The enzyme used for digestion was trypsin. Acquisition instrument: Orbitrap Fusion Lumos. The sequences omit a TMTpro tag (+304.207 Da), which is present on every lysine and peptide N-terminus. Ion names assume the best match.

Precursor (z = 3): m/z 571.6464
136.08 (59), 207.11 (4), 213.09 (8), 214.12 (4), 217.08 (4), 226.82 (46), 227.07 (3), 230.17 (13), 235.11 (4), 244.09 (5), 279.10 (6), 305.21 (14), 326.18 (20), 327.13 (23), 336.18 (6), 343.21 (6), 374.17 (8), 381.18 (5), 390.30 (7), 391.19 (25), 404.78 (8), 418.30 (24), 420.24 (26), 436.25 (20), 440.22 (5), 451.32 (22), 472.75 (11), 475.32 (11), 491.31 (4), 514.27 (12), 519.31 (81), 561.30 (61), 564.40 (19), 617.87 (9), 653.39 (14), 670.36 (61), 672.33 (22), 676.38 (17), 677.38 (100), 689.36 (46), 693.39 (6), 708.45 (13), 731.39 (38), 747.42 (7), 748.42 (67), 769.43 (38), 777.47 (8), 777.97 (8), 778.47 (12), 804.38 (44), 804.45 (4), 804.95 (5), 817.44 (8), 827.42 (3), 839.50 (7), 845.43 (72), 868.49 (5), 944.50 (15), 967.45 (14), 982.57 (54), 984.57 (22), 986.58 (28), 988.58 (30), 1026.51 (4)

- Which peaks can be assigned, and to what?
  519.31 [b2], 845.43 [b5], 670.36 [y7], 731.39 [b4], 769.43 [y8], 420.24 [b1], 327.13 [int(PDN)], 326.18 [y3-17], 944.50 [b6], 305.21 [intact tag], 514.27 [y5], 817.44 [a5], 343.21 [y3], 868.49 [y9], 440.22 [y4-17], 491.31 [a2], 214.12 [int(VGG)], 827.42 [b5-18]

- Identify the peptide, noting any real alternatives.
  DVPDNVVVGGNPAR [0.99]

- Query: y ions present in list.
  y3, y5, y7, y8 and y9.

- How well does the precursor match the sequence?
  By calculation the m/z is 571.6465, which means an error of -0.2 ppm.

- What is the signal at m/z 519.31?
  That peak, m/z 519.31, is b2: the first 2 residues (DV), charge 1+.

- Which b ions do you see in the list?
  b1, b2, b4, b5 and b6.